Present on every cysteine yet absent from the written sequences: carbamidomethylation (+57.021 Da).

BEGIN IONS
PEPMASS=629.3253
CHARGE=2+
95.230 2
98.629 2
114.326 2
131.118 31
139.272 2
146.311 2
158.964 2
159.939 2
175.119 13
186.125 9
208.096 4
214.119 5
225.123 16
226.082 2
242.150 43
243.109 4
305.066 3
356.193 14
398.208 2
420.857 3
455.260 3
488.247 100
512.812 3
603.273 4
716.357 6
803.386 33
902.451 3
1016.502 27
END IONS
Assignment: LQNVSLDPSER
Posterior probability: 99%
Modifications: none; Elemental formula: C52H88N16O20; Theoretical neutral mass: 1256.6361 Da; Cleavages seen: 7 of 10; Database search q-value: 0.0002
Peak annotations: y1+ at 175.119 | y4+ at 488.247 | y5+ at 603.273 | y6+ at 716.357 | y7+ at 803.386 | y8+ at 902.451 | y9+ at 1016.502 | b2+ at 242.150 | b3+ at 356.193 | b4+ at 455.260 | b2-NH3+ at 225.123 | int. NV-CO at 186.125 | int. NV at 214.119 | int. QN at 243.109

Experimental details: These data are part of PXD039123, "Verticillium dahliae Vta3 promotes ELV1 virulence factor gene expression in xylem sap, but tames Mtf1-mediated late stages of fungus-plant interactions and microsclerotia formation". Organism of origin: Verticillium dahliae JR2. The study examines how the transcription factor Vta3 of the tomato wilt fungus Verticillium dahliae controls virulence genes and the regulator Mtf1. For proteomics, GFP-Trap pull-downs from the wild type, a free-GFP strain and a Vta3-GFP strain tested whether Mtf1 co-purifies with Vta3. Sample details: strain: JR2; material: mycelium; medium: potato dextrose medium; time: 5 days growth; extract: GFP-Trap pull-down eluate. Peptides were generated by digestion with trypsin. These spectra were measured on Q Exactive HF. The software merged each recognised isotope cluster into one peak at charge 1.